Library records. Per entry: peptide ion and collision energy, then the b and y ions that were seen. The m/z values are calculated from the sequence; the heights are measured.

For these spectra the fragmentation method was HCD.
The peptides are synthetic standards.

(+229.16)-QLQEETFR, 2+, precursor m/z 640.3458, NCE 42
958.50|11 "b6"
922.46|27 "y7"
857.46|40 "b5"
809.38|16 "y6"
728.41|54 "b4"
681.32|12 "y5"
599.37|57 "b3"
552.28|33 "y4"
471.31|64 "b2"
423.24|43 "y3"
358.23|100 "b1"
322.19|22 "y2"
175.12|99 "y1"

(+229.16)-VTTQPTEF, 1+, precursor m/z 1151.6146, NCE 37
986.54|6 "b7"
857.49|7 "b6"
659.39|82 "b4"
531.33|86 "b3"
493.23|18 "y4"
430.29|89 "b2"
329.24|100 "b1"
166.09|3 "y1"

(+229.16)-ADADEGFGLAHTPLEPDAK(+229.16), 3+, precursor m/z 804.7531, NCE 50
1105.54|5 "b9"
998.57|1 "y7"
992.45|43 "b8"
935.43|21 "b7"
788.36|68 "b6"
731.34|32 "b5"
659.39|24 "y4"
602.30|100 "b4"
562.34|8 "y3"
487.27|21 "b3"
447.31|56 "y2"
416.23|76 "b2"
376.28|26 "y1"
301.21|23 "b1"

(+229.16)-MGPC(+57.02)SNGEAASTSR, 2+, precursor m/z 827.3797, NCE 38
1293.55|65 "y13"
1236.53|22 "y12"
1204.53|17 "b10"
1133.49|24 "b9"
1062.45|47 "b8"
979.44|23 "y10"
933.41|20 "b7"
876.39|21 "b6"
778.37|27 "y8"
675.32|39 "b4"
592.30|75 "y6"
521.27|16 "y5"
450.23|16 "y4"
418.23|48 "b2"
361.21|100 "b1"
262.15|14 "y2"
175.12|72 "y1"

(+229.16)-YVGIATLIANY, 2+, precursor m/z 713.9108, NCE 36
1131.70|4 "b9"
1060.66|11 "b8"
947.58|52 "b7"
834.49|100 "b6"
733.44|54 "b5"
662.41|55 "b4"
549.32|33 "b3"
492.30|13 "b2"
393.23|11 "b1"
367.16|3 "y3"
296.12|10 "y2"
182.08|6 "y1"

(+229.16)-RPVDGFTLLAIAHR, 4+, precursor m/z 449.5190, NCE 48
1002.56|7 "b7"
901.51|11 "b6"
754.44|18 "b5"
697.42|29 "b4"
614.87|1 "b9^2"
582.39|4 "b3"
567.34|42 "y5"
558.32|8 "b8^2"
549.82|1 "y10^2"
501.78|40 "b7^2"
496.30|34 "y4"
483.32|2 "b2"
451.26|38 "b6^2"
386.27|20 "b1"
383.21|65 "y3"
377.72|59 "b5^2"
349.21|100 "b4^2"
312.18|23 "y2"
291.70|5 "b3^2"
193.64|4 "b1^2"
192.11|4 "y3^2"
175.12|89 "y1"
156.59|7 "y2^2"

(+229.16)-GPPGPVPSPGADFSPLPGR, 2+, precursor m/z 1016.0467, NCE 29
1856.97|3 "b18"
1744.90|8 "y18"
1702.90|8 "b16"
1647.85|16 "y17"
1589.82|2 "b15"
1550.80|9 "y16"
1493.77|18 "y15"
1492.76|7 "b14"
1405.73|4 "b13"
1396.72|3 "y14"
1297.65|53 "y13"
1258.66|31 "b12"
1200.60|3 "y12"
1143.64|3 "b11"
1113.57|15 "y11"
1072.60|1 "b10"
1015.58|48 "b9"
959.49|1 "y9"
918.52|13 "b8"
888.46|3 "y8"
872.95|100 "y18^2"
824.43|5 "y17^2"
775.90|1 "y16^2"
773.43|59 "y7"
747.39|2 "y15^2"
734.44|40 "b6"
649.33|2 "y13^2"
635.37|2 "b5"
626.36|4 "y6"
557.29|1 "y11^2"
539.33|11 "y5"
538.32|13 "b4"
384.24|16 "b2"
329.19|15 "y3"
287.19|26 "b1"
175.12|5 "y1"

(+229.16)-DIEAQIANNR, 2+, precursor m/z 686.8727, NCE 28
1198.63|11 "b9"
1084.58|8 "b8"
1028.55|37 "y9"
970.54|24 "b7"
915.46|33 "y8"
899.50|34 "b6"
786.42|100 "y7"
715.38|16 "y6"
658.36|32 "b4"
587.32|72 "b3"
474.24|18 "y4"
458.28|35 "b2"
403.20|7 "y3"
393.71|8 "y7^2"
345.20|80 "b1"
289.16|10 "y2"
175.12|34 "y1"

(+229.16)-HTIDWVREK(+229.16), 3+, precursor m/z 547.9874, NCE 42
1275.73|7 "y8"
1061.59|6 "y6"
981.54|4 "b6"
946.57|10 "y5"
882.47|12 "b5"
696.39|87 "b4"
661.42|7 "y3"
638.37|15 "y8^2"
587.84|5 "y7^2"
581.36|13 "b3"
569.32|7 "b7^2"
505.32|40 "y2"
473.79|100 "y5^2"
468.28|25 "b2"
380.75|5 "y4^2"
376.28|93 "y1"
367.23|39 "b1"
348.70|20 "b4^2"
331.21|6 "y3^2"

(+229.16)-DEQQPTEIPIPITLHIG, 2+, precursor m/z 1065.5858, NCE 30
1804.99|8 "b14"
1691.91|3 "b13"
1590.86|6 "b12"
1400.81|8 "y13"
1380.72|63 "b10"
1267.64|5 "b9"
1202.71|1 "y11"
1170.58|100 "b8"
1073.67|6 "y10"
1057.50|49 "b7"
1028.07|43 "b16^2"
971.53|71 "b15^2"
960.59|25 "y9"
928.46|6 "b6"
863.53|1 "y8"
827.41|2 "b5"
750.45|50 "y7"
730.36|64 "b4"
653.40|1 "y6"
602.30|16 "b3"
540.31|24 "y5"
474.24|13 "b2"
439.27|15 "y4"
345.20|11 "b1"
326.18|93 "y3"
189.12|2 "y2"